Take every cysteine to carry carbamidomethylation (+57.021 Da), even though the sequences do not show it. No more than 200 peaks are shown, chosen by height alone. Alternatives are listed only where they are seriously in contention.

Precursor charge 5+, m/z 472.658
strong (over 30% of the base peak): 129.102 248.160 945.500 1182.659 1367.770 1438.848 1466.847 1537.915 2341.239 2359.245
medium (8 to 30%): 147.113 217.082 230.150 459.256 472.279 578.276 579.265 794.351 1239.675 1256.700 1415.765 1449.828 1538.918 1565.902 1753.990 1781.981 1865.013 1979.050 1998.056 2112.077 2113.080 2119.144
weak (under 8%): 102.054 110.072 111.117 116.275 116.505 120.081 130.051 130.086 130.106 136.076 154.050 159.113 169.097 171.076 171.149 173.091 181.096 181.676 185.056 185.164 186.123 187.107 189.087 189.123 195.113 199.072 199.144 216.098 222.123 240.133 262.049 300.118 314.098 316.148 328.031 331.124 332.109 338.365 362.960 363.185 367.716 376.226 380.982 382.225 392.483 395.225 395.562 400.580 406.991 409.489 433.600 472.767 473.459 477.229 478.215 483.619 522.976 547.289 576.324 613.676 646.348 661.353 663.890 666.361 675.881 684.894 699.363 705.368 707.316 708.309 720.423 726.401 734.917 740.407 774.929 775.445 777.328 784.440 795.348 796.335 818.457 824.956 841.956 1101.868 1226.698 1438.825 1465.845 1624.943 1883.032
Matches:
* [Gln->pyro-Glu]-QKTTTRRIVDGKVVSETNDTK (prob. 0.99)
PTMs: cyclisation to pyroglutamate on the N-terminus | Elemental formula: C98H171N31O36 | Theoretical neutral mass: 2358.2503 Da | Matched intensity: 63% | Bonds covered: 12 of 20 | Taxon: Homo sapiens | Neutral mass: 2358.254 Da
What each peak is: 102.054 [immonium E]; 129.102 [y1-H2O]; 130.086 [y1-NH3]; 130.106 [y1-H2O isotope]; 147.113 [y1]; 173.091 [y3-H2O^2]; 222.123 [b2-H2O]; 230.150 [y2-H2O]; 240.133 [b2]; 248.160 [y2]; 316.148 [internal VSE]; 331.124 [internal TND]; 363.185 [y3]; 477.229 [y4]; 578.276 [y5]; 666.361 [b18^3]; 675.881 [b12-NH3^2]; 707.316 [y6]; 777.328 [y7-NH3]; 794.351 [y7]; 795.348 [y7 isotope]; 818.457 [b15-NH3^2]; 1182.659 [b10]; 1239.675 [b11]; 1367.770 [b12]; 1438.848 [a13]; 1449.828 [b13-NH3]; 1466.847 [b13]; 1537.915 [a14]; 1538.918 [a14 isotope]; 1565.902 [b14]; 1753.990 [a16]; 1781.981 [b16]; 1865.013 [b17-H2O]; 1883.032 [b17]; 1979.050 [b18-H2O]; 2112.077 [b19]; 2113.080 [b19 isotope]; 2359.245 [precursor]

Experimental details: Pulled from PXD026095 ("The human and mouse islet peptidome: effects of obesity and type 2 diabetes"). Species listed for the study: Homo sapiens and Mus musculus. Protease: none. Mass spectrometer used: Q Exactive.